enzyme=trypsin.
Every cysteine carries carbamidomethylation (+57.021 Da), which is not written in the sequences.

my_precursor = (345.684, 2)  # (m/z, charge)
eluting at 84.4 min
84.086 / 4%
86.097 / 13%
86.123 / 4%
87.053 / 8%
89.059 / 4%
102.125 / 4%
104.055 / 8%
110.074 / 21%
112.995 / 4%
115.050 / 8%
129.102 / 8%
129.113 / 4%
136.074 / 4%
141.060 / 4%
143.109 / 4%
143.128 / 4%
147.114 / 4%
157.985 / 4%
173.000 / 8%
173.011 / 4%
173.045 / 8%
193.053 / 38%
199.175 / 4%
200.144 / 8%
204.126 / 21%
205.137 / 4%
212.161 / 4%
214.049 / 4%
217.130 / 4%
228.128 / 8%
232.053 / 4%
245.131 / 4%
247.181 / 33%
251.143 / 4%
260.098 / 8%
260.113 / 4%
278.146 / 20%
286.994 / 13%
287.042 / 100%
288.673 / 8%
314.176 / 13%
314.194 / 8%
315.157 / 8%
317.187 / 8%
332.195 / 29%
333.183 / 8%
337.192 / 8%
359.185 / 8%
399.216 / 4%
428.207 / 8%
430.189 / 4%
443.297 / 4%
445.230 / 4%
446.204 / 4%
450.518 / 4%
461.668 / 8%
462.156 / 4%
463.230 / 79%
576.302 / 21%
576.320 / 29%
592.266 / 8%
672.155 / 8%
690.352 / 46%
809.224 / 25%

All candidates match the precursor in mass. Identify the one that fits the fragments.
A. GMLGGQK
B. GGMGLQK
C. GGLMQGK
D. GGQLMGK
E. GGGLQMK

Option C. Matched b and y ions per candidate: 3 for A, 4 for B, 8 for C, 4 for D and 5 for E.

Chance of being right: 98%
Fragment assignments:
86.10  imm(L/I)
87.05  a2
104.06  imm(M)
115.05  b2
129.10  y1-H2O
147.11  y1
200.14  a3
228.13  b3
288.67  y5++
315.16  y3-NH3
332.20  y3
359.19  b4
445.23  y4-H2O
446.20  y4-NH3
463.23  y4
576.32  y5